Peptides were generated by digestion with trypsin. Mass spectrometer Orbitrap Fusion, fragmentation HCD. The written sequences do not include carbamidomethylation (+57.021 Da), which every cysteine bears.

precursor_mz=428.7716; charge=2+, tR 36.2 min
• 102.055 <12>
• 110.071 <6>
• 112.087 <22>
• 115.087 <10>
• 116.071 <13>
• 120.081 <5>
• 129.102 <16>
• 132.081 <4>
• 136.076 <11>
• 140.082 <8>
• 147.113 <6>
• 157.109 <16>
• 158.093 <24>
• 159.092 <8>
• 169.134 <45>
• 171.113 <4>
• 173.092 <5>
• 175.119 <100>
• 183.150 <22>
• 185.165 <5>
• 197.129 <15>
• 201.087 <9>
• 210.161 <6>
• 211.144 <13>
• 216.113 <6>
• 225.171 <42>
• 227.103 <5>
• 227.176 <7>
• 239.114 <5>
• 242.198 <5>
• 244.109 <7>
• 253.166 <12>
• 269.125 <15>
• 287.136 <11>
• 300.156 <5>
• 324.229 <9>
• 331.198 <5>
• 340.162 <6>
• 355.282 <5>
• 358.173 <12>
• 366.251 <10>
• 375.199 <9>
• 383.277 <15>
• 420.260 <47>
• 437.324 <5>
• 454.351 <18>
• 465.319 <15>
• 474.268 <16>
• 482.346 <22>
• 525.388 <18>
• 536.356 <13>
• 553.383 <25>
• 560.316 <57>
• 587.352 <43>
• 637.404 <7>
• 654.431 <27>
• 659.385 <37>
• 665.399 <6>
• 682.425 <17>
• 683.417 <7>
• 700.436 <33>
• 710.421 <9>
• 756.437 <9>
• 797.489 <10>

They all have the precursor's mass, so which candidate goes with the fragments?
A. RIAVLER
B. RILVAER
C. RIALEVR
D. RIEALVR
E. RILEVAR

Answer: B
For the b and y ions, the match counts are 5 for A, 9 for B, 4 for C, 4 for D and 6 for E.

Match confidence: 99%
Fragment annotation: y1 at 175.119; precursor-NH3++ at 420.260; y5 at 587.352; y6 at 700.436; a6 at 654.431; b5 at 553.383; y1-NH3 at 158.093; immonium R-NH3 at 112.087; b4 at 482.346; a5 at 525.388; a4 at 454.351; b6 at 682.425; y4 at 474.268; y1-H2O at 157.109; b4-NH3 at 465.319; b3 at 383.277; b5-NH3 at 536.356; immonium E at 102.055; y3-NH3 at 358.173; b2-NH3 at 253.166; y2-NH3 at 287.136; b3-NH3 at 366.251; y3 at 375.199; int. AE at 201.087; int. IL at 227.176; b6-NH3 at 665.399; a2 at 242.198; int. VAE at 300.156; a3 at 355.282; int. AE-CO at 173.092; int. VA at 171.113